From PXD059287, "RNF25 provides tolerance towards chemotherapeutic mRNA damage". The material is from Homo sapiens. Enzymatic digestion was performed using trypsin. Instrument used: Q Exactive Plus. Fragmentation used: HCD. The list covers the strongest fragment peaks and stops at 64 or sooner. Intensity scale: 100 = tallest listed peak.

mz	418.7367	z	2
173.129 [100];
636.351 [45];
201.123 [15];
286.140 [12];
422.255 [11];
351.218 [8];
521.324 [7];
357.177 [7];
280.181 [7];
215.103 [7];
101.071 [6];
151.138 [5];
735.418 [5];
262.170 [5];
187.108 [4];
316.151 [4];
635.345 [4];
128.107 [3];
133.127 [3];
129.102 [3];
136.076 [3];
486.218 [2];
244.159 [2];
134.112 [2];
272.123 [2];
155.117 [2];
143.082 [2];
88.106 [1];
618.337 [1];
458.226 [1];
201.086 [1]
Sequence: TVDVAAEK(+4)
Posterior probability: 99%
Modifications: a SILAC label on K8
Elemental formula: C35H57[2H]4N9O14
Theoretical neutral mass: 835.4589 Da
Matched intensity: 90%
Backbone bonds with an ion: 7 of 7
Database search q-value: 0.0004
Species: Homo sapiens
Precursor neutral mass: 835.459 Da
Order not fixed by the main ion series: none
What each peak is:
173.129,a2
636.351,y6
201.123,b2
286.140,int. DVA
422.255,y4
351.218,y3
521.324,y5
357.177,int. DVAA
280.181,y2
215.103,int. VD
151.138,y1
735.418,y7
262.170,y2-H2O
187.108,int. VD-CO
316.151,b3
133.127,y1-H2O
134.112,y1-NH3
272.123,int. AAE
143.082,int. AA
618.337,y6-H2O
201.086,int. AE